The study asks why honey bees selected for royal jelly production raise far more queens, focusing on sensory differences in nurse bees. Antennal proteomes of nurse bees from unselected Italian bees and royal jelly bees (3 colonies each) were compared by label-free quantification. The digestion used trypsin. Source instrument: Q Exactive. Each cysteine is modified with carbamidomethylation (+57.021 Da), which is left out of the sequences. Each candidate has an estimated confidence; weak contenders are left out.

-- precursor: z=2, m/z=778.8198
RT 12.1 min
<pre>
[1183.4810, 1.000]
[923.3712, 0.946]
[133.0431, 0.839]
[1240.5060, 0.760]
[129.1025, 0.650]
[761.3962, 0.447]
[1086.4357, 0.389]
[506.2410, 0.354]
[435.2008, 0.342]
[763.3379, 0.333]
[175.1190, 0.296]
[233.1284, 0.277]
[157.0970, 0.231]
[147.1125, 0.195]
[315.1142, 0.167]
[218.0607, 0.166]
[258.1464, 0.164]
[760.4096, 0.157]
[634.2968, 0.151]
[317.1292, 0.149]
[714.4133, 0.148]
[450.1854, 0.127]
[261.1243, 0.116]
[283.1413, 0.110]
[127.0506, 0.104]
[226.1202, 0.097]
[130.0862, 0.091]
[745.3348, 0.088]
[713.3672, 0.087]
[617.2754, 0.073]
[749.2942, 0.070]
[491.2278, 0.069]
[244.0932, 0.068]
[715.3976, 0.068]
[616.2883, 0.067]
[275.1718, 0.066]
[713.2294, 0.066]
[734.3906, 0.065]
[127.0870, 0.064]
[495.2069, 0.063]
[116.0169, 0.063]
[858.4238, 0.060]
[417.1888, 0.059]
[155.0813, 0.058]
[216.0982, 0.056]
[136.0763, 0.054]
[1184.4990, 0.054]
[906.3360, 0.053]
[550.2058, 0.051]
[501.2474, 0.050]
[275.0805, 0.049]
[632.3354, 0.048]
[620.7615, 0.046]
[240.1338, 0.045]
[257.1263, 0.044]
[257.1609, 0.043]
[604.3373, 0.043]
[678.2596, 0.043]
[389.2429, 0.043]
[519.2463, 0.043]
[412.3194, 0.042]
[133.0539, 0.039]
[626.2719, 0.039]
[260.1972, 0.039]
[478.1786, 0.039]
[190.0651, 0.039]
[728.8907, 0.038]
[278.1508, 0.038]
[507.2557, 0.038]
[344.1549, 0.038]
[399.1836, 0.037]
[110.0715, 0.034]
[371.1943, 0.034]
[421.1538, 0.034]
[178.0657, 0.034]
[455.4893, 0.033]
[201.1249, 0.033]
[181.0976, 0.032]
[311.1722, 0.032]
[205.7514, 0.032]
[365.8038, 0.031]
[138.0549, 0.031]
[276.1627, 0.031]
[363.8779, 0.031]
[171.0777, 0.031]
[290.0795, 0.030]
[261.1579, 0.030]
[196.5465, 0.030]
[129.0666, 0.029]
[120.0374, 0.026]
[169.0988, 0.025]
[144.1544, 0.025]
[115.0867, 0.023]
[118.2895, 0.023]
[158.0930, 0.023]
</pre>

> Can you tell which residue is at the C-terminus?
Lysine, written K.

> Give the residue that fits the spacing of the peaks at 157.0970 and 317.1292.
Here the gap is 160.0322, a match for cysteine (C) with carbamidomethylation with its residue mass of 160.0306.

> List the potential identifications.
GVCGPYCEQACQK [99%]

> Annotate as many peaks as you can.
127.0870 internal-GP-CO; 129.1025 a_2+; 130.0862 y_1-NH3+; 133.0431 Imm-C(cam); 136.0763 Imm-Y; 147.1125 y_1+; 155.0813 internal-GP; 157.0970 b_2+; 190.0651 internal-CG-CO; 218.0607 internal-CG; 233.1284 internal-PY-CO; 257.1609 y_2-H2O+; 258.1464 y_2-NH3+; 261.1243 internal-PY; 275.1718 y_2+; 290.0795 internal-CE; 315.1142 internal-CGP; 317.1292 b_3+; 417.1888 y_3-H2O+; 421.1538 internal-PYC; 435.2008 y_3+; 478.1786 internal-CGPY; 506.2410 y_4+; 617.2754 y_5-NH3+; 620.7615 y_10++; 634.2968 y_5+; 678.2596 internal-PYCEQ; 745.3348 y_6-H2O+; 749.2942 internal-PYCEQA; 763.3379 y_6+; 906.3360 y_7-NH3+; 923.3712 y_7+; 1086.4357 y_8+; 1183.4810 y_9+; 1240.5060 y_10+

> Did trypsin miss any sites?
Zero missed sites.

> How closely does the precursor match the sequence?
Since the calculated m/z is 778.8182, the error works out to +2.1 ppm.